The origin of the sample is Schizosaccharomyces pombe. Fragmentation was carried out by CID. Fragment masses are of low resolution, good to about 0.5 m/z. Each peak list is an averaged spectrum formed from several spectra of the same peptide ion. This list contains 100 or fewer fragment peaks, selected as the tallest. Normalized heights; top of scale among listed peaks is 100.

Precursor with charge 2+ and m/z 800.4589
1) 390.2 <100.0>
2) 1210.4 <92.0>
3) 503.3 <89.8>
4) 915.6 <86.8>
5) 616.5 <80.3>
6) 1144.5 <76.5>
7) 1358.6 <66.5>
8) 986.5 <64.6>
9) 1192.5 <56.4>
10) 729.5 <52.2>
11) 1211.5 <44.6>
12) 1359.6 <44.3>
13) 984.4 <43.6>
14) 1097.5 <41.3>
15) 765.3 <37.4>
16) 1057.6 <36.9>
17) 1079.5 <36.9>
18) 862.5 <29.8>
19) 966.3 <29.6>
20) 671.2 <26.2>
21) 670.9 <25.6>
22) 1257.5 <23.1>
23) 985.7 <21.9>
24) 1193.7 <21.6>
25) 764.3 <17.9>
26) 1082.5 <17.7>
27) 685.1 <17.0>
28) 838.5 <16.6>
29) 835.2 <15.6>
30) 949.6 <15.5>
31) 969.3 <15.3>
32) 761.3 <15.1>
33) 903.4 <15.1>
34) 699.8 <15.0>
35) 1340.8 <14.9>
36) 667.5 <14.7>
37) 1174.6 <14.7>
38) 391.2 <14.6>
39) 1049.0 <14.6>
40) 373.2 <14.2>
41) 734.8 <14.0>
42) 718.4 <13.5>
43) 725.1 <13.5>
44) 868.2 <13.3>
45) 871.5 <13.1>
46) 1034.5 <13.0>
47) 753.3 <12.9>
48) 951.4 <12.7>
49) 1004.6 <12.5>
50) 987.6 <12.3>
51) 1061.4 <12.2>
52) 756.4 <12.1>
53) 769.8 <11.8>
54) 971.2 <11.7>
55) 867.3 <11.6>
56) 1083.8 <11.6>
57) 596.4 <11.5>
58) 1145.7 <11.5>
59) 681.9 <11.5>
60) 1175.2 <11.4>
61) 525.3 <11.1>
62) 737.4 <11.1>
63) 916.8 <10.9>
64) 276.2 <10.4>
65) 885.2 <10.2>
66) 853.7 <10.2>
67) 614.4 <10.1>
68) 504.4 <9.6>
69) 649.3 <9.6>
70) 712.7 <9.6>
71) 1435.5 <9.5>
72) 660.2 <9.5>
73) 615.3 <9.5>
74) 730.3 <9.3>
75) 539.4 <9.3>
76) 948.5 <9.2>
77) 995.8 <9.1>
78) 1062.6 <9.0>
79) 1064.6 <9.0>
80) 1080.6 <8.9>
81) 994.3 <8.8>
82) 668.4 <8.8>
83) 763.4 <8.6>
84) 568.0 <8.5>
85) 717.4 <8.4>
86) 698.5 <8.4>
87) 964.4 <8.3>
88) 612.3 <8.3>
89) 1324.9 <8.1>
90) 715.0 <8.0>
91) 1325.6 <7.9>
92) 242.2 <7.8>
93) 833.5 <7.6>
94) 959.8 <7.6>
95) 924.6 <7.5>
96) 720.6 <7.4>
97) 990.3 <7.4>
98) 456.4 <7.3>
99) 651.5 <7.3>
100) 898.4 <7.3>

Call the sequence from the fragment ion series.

The precursor's neutral mass is 1598.903 Da, given m/z 800.4589 and charge 2+.

Starting from water plus a proton (19.018), the y series reads from the C-terminus:
y2 276.2: +257.2 = a gap that may be A + W, or E + K/Q, or R + T (this step gives no order)
y3 390.2: +114.0 = N
y4 503.3: +113.1 = L/I
y5 616.5: +113.2 = L/I
y6 729.5: +113.0 = L/I
y7 915.6: +186.1 = W
y8 986.5: +70.9 = A
y9 1057.6: +71.1 = A
y10 1144.5: +86.9 = S
y11 1257.5: +113.0 = L/I
y12 1358.6: +101.1 = T
Intact peptide (MH+) less the final y ion: 241.3 = a gap that may be K/Q + L/I (this step gives no order)

With a proton (1.007) as the starting point, the b ladder from the N-terminus reads:
b2 242.2: +241.2 = a gap that may be K/Q + L/I (this step gives no order)
b4 456.4: +214.2 = a gap that may be D + V, or L/I + T (this step gives no order)
b6 614.4: +158.0 = a gap that may be A + S, or G + T (this step gives no order)
b8 871.5: +257.1 = a gap that may be A + W, or E + K/Q, or R + T (this step gives no order)
b9 984.4: +112.9 = L/I
b10 1097.5: +113.1 = L/I
b12 1324.9: +227.4 = a gap that may be A + R, or K/Q + V, or L/I + N (this step gives no order)
Subtracting water and the last b ion from MH+: 257.0 = a gap that may be A + W, or E + K/Q, or R + T (this step gives no order)

Combined: (241.2 Da)TLSAAWLLLN(257.2 Da). These steps give only the mass of each gap. I and L are not distinguished.

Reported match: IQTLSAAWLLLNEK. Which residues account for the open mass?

- IQ: calculated 241.143, observed 241.2
- EK: calculated 257.138, observed 257.2
The peptide's calculated mass is 1598.903 Da.

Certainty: 0.99
Peak assignments:
276.2 y2 +EK
390.2 y3 +N
503.3 y4 +L
616.5 y5 +L
729.5 y6 +L
915.6 y7 +W
986.5 y8 +A
1057.6 y9 +A
1144.5 y10 +S
1257.5 y11 +L
1358.6 y12 +T
242.2 b2 +IQ
456.4 b4 +TL
614.4 b6 +SA
871.5 b8 +AW
984.4 b9 +L
1097.5 b10 +L
1324.9 b12 +LN
373.2 y3-NH3
898.4 y7-NH3
525.3 b5-H2O
596.4 b6-H2O
1079.5 b10-H2O
391.2 y3 M+1
504.4 y4 M+1
987.6 y8 M+1
1080.6 b10-H2O M+1
1145.7 y10 M+1
1359.6 y12 M+1